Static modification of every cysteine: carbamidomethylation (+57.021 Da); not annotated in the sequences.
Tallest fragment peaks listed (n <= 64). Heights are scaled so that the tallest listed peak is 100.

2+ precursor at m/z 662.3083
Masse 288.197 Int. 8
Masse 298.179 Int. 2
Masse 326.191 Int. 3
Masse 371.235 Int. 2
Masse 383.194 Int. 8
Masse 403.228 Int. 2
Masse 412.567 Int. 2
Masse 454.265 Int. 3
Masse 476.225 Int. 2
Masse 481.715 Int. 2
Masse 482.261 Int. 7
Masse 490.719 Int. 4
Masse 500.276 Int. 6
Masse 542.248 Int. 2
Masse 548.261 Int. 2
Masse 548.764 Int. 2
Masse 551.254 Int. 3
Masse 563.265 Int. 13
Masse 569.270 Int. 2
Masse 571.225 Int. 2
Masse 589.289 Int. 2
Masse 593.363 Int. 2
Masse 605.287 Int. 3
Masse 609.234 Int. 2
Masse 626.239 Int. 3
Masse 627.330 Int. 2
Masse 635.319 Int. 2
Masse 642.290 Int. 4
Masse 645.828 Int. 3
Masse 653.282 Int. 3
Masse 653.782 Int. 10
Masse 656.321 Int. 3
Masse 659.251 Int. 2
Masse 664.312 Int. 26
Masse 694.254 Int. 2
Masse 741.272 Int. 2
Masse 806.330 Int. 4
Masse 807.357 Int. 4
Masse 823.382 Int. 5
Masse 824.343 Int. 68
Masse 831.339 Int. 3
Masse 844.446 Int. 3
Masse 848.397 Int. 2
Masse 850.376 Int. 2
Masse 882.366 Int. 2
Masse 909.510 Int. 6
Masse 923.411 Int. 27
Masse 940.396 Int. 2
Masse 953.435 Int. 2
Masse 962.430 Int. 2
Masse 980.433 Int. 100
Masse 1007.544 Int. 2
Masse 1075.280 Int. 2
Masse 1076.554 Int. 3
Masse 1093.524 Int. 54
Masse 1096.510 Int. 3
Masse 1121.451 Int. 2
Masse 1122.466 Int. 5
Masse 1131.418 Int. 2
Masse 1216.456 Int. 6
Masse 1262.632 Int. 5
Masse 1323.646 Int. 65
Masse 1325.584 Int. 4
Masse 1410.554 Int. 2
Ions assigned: 383.194 (b4-H2O); 403.228 (y3); 481.715 (y8-H2O++); 482.261 (b5-H2O); 490.719 (y8++); 500.276 (b5); 563.265 (y4); 642.290 (b6-H2O); 664.312 (y5); 806.330 (y6-H2O); 824.343 (y6); 923.411 (y7); 962.430 (y8-H2O); 980.433 (y8); 1093.524 (y9)
Sequences that fit: {"ETIGVCTCDLR": "99%"}
Theoretical neutral mass: 1322.5959 Da | Error: +4.7 ppm | Share of listed intensity explained: 61% | Backbone bonds with an ion: 7 of 10 | Order taken from the database: E1-T2, D9-R11

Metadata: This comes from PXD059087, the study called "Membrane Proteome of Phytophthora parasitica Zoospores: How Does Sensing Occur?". The sample is from Phytophthora nicotianae. Experimental condition: material: zoospore flagella membrane fraction; time: zoospore stage; medium: V8 liquid medium, then 2% water agar for 7 days, zoospores released in water; extract: membrane-enriched (Mem-PER), SDS-PAGE gel band in-gel tryptic digest. Cleavage enzyme: trypsin. The measurements were made on timsTOF Pro.